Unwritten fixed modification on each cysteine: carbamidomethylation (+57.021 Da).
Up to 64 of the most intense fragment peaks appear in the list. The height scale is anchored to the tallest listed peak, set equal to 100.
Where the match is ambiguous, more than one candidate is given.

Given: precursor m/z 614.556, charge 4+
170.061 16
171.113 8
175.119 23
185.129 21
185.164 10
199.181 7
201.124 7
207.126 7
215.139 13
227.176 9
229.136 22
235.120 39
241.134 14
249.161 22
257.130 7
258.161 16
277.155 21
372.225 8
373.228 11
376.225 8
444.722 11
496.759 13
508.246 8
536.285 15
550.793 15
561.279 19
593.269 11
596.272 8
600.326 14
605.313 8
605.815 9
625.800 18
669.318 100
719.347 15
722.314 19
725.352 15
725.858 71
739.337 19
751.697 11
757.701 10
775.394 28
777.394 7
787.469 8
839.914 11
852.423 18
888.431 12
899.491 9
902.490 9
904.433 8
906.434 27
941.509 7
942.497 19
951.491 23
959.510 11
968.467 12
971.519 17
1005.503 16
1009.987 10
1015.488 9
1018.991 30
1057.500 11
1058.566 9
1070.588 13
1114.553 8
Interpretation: LAPHTQEEVISEEWNRPYTR - confident, 99%
PTMs: none
Calculated monoisotopic mass: 2454.1928 Da
Explained intensity: 55%
Bonds covered: 14 of 19
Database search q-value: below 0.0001
Protein: Glycine cleavage system P protein (A0A8R2DPA1)
Observed mass: 2454.195 Da
Assignments: 175.119 y1; 185.129 b2; 201.124 int. IS; 207.126 int. PH-CO; 235.120 int. PH; 496.759 y7++; 536.285 y4; 550.793 b10-H2O++; 561.279 y8++; 593.269 int. PHTQE; 625.800 y9++; 669.318 y10++; 722.314 int. PHTQEE; 725.352 y17+++; 725.858 y11++; 757.701 y18+++; 775.394 y12++; 777.394 b7; 839.914 y13++; 888.431 b8-H2O; 904.433 y14++; 906.434 b8; 968.467 y15++; 1005.503 b9; 1009.987 y16-H2O++; 1018.991 y16++

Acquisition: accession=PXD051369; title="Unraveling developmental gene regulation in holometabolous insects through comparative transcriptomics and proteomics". Organism: Bombyx mori. Recorded for this sample: material: whole animal; time: pupa, day 3 post-pupation; stage: pupa. The protein sample was treated with trypsin for digestion. Instrument = Orbitrap Exploris 480; fragmentation = HCD.